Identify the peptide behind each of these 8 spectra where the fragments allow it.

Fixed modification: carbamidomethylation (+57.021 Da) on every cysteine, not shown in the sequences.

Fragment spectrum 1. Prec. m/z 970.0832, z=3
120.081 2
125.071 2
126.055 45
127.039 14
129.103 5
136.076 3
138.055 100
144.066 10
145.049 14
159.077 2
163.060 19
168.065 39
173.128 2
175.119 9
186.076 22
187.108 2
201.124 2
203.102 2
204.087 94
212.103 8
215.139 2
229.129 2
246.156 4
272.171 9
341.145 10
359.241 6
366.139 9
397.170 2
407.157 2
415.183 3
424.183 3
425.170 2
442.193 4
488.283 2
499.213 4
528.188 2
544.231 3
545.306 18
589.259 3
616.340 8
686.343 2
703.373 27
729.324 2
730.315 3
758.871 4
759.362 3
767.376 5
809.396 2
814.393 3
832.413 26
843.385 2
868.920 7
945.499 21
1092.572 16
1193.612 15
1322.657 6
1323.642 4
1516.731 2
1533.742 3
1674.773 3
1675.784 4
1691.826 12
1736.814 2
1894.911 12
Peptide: ASPN(HexNAc2Hex5)ETFLESAGEIAR (fairly high)
Chemical formula: C118H190N22O62 | Theoretical neutral mass: 2907.2391 Da | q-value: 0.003 | Order taken from the database: A1-S2, P3-N4
Assignments:
immonium F	120.081
HexNAc fragment	138.055
HexNAc fragment	144.066
b2+	159.077
HexNAc-2H2O	168.065
y1+	175.119
HexNAc-H2O	186.076
HexNAc	204.087
internal PN	212.103
y2-NH3+	229.129
y2+	246.156
internal PNE	341.145
y3+	359.241
HexHexNAc	366.139
internal PNET	442.193
y4+	488.283
b5+	499.213
Hex2HexNAc	528.188
y5+	545.306
internal PNETF	589.259
y6+	616.340
y7-NH3+	686.343
y7+	703.373
b7-H2O+	729.324
y14-NH3++	758.871
y14++	767.376
y8+	832.413
b8-NH3+	843.385
y9+	945.499
y10+	1092.572
y11+	1193.612
y12+	1322.657
y14-NH3+	1516.731
y14+	1533.742
Y0+	1691.826
Y1+	1894.911

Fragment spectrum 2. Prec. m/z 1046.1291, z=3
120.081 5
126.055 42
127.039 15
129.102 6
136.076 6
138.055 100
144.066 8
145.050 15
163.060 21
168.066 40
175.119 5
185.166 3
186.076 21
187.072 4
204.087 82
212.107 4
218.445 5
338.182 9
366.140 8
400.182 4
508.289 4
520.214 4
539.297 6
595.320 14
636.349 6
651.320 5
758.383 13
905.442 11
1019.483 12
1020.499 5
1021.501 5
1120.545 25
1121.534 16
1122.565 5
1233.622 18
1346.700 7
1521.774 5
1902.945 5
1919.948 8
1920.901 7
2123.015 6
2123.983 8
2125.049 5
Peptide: EGVN(HexNAc2Hex5)SSLLTNFYSGIYR (fairly high)
Chemical formula: C132H206N24O63 | Theoretical neutral mass: 3135.3654 Da | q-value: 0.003 | Order taken from the database: E1-G2, V3-N4, G14-I15
Assignments:
immonium F	120.081
immonium Y	136.076
HexNAc fragment	138.055
HexNAc fragment	144.066
HexNAc-2H2O	168.066
y1+	175.119
HexNAc-H2O	186.076
b2+	187.072
HexNAc	204.087
y2+	338.182
HexHexNAc	366.140
b4+	400.182
y4+	508.289
y5+	595.320
y6+	758.383
y7+	905.442
y8+	1019.483
y9+	1120.545
y10+	1233.622
y11+	1346.700
Y0+	1919.948
Y1+	2123.015

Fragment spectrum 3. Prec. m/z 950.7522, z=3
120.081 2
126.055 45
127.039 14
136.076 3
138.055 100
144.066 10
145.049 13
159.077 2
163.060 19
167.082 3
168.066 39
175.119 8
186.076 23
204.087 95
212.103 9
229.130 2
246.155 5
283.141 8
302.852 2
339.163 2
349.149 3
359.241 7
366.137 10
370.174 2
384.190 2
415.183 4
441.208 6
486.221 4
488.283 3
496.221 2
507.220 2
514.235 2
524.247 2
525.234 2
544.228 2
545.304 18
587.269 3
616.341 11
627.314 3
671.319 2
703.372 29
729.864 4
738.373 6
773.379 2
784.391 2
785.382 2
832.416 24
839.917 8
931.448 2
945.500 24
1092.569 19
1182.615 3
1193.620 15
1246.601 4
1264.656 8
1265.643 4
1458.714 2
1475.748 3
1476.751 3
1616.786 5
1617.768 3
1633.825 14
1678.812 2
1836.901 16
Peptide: ASPN(HexNAc2Hex5)ATFLESAGEIAR (fairly high)
Chemical formula: C116H188N22O60 | Theoretical neutral mass: 2849.2336 Da | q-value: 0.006 | Order taken from the database: A1-S2, P3-N4
Assignments:
immonium F	120.081
HexNAc fragment	138.055
HexNAc fragment	144.066
b2+	159.077
HexNAc-2H2O	168.066
y1+	175.119
HexNAc-H2O	186.076
HexNAc	204.087
internal PN	212.103
y2-NH3+	229.130
y2+	246.155
internal PNA	283.141
y3+	359.241
HexHexNAc	366.137
b4+	370.174
internal PNAT	384.190
b5+	441.208
y4+	488.283
b6-H2O+	524.247
b6-NH3+	525.234
y5+	545.304
y6+	616.341
b7-H2O+	671.319
y7+	703.372
y14-NH3++	729.864
y14++	738.373
y15-NH3++	773.379
b8-H2O+	784.391
b8-NH3+	785.382
y8+	832.416
b9+	931.448
y9+	945.500
y10+	1092.569
y11+	1193.620
y12+	1264.656
y14-NH3+	1458.714
y14+	1475.748
y14+ 13C	1476.751
Y0+	1633.825
Y1+	1836.901

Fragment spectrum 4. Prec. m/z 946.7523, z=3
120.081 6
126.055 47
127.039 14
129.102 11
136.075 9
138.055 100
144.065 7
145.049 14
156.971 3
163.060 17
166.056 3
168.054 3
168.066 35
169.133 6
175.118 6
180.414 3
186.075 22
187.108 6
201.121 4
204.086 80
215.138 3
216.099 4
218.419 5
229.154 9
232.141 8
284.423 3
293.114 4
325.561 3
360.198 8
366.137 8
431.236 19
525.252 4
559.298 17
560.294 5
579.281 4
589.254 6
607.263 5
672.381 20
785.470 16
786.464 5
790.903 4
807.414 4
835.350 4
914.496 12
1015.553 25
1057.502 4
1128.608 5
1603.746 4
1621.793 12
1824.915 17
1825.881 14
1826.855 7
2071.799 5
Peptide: EYSN(HexNAc2Hex5)ITEILQAQGR (fairly high)
Chemical formula: C115H188N22O60 | Theoretical neutral mass: 2837.2336 Da | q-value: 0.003 | Order taken from the database: E1-Y2, S3-I5
Assignments:
immonium Y	136.075
HexNAc fragment	138.055
HexNAc fragment	144.065
HexNAc-2H2O	168.066
y1+	175.118
HexNAc-H2O	186.075
HexNAc	204.086
internal IT	215.138
y2+	232.141
b2+	293.114
y3+	360.198
HexHexNAc	366.137
y4+	431.236
y5+	559.298
a5+	579.281
b5-H2O+	589.254
b5+	607.263
y6+	672.381
y7+	785.470
y8+	914.496
y9+	1015.553
Y0+	1621.793
Y1+	1824.915

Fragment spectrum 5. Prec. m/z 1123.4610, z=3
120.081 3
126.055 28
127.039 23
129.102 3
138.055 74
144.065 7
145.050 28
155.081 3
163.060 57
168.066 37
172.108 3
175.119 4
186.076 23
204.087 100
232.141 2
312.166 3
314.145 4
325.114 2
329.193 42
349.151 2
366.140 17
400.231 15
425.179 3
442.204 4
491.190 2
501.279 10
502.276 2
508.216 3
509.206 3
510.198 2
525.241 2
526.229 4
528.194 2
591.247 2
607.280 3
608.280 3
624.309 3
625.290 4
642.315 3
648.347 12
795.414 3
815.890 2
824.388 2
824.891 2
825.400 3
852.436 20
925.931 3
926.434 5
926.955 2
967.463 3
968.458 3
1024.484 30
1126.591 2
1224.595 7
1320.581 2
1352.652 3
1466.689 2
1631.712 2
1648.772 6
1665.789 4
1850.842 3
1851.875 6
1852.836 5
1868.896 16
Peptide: no reliable match

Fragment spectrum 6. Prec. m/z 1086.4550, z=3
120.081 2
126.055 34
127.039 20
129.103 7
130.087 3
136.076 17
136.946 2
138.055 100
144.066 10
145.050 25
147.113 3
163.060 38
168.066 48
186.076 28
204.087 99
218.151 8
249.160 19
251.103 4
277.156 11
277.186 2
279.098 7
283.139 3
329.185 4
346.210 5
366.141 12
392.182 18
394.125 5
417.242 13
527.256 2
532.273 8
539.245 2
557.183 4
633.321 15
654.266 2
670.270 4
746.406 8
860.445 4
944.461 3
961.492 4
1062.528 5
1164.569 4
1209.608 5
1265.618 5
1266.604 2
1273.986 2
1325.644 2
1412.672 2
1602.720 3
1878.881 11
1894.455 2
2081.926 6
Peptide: IYDYDFTTN(HexNAc2Hex6)LTDAQAK (fairly high)
Chemical formula: C136H209N21O70 | Theoretical neutral mass: 3256.3440 Da | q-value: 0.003 | Order taken from the database: I1-Y2, Y4-D5
Assignments:
immonium F	120.081
y1-H2O+	129.103
y1-NH3+	130.087
immonium Y	136.076
HexNAc fragment	138.055
HexNAc fragment	144.066
y1+	147.113
HexNAc-2H2O	168.066
HexNAc-H2O	186.076
HexNAc	204.087
y2+	218.151
a2+	249.160
internal YD-CO	251.103
b2+	277.156
internal YD	279.098
y3-NH3+	329.185
y3+	346.210
HexHexNAc	366.141
b3+	392.182
internal DYD	394.125
y4+	417.242
y5+	532.273
y6+	633.321
b5+	670.270
y7+	746.406
y8+	860.445
y9-NH3+	944.461
y9+	961.492
y10+	1062.528
y11+	1209.608
y14+	1602.720
Y0+	1878.881
Y1+	2081.926

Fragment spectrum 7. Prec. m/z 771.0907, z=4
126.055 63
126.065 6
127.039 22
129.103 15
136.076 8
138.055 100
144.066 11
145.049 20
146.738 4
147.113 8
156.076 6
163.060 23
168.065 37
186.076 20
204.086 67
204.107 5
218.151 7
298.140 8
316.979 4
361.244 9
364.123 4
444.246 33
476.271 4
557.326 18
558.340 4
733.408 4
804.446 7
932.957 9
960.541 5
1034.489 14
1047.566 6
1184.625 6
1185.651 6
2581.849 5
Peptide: unassigned

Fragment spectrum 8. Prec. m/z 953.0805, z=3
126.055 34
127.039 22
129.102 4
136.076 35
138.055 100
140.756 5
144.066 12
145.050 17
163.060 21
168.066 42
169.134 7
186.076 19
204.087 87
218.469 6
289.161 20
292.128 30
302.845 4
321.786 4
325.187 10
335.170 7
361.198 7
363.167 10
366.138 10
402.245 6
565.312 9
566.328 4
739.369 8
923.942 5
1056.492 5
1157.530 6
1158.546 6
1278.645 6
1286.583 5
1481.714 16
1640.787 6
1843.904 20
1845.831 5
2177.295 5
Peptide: AGYAPVQTN(HexNAc2Hex5)SSYIGGR (fairly high)
Chemical formula: C117H185N23O59 | Theoretical neutral mass: 2856.2183 Da | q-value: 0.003 | Order taken from the database: A1-Y3, P5-N9, G14-R16
Assignments:
immonium Y	136.076
HexNAc fragment	138.055
HexNAc fragment	144.066
HexNAc-2H2O	168.066
HexNAc-H2O	186.076
HexNAc	204.087
y3+	289.161
b3+	292.128
internal PVQ	325.187
a4+	335.170
b4+	363.167
HexHexNAc	366.138
y4+	402.245
y5+	565.312
y7+	739.369
y12+	1278.645
Y0+	1640.787
Y1+	1843.904

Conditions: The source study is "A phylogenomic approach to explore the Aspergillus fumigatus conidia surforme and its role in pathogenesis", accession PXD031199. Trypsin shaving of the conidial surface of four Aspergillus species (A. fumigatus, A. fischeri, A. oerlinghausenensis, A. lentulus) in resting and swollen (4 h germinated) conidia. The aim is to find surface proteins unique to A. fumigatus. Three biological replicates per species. Enzymatic digestion was performed using trypsin. The spectra were recorded on Q Exactive HF.